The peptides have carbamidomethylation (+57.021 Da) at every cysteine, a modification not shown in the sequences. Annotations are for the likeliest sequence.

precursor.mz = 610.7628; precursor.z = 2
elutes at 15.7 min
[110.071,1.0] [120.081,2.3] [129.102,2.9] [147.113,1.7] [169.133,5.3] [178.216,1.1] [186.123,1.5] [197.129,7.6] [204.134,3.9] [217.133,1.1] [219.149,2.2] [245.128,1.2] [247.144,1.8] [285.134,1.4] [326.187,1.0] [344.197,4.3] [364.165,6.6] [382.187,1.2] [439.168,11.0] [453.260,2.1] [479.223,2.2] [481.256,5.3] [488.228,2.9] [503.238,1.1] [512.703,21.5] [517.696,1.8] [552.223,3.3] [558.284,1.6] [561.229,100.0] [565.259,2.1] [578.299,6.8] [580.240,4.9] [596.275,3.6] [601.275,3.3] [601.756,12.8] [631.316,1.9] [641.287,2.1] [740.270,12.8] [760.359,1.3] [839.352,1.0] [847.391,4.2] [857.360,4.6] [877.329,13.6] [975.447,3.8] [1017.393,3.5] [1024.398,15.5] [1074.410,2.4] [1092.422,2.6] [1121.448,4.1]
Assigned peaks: 110.071 is Imm-H; 120.081 is Imm-F; 129.102 is y(1)-H2O; 147.113 is y(1); 169.133 is a(2); 186.123 is y(2)-H2O; 197.129 is b(2); 204.134 is y(2); 217.133 is PF-CO internal; 245.128 is PF internal; 285.134 is FH internal; 326.187 is b(3)-H2O; 344.197 is b(3); 364.165 is y(3); 382.187 is PFH internal; 439.168 is y(7)^2+; 453.260 is a(4); 481.256 is b(4); 512.703 is y(8)^2+; 552.223 is y(9)-H2O^2+; 561.229 is y(9)^2+; 580.240 is y(5); 601.756 is precursor-H2O^2+; 641.287 is b(5); 740.270 is y(6); 839.352 is b(7)-H2O; 857.360 is b(7); 877.329 is y(7); 1017.393 is b(8); 1024.398 is y(8); 1074.410 is b(9); 1121.448 is y(9)
Best hit: VPFHCSECGK
Confidence in the match: confident
Close rivals: none
Molecular formula: C51H77N15O16S2 | Monoisotopic mass: 1219.5114 Da | Share of listed intensity explained: 86% | Bonds covered: 8 of 9 | Residues whose order the peaks leave open: S6-E7

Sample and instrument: Conditions of this sample: run type: standard. Method used for fragmentation: HCD. The sample consists of synthetic peptides.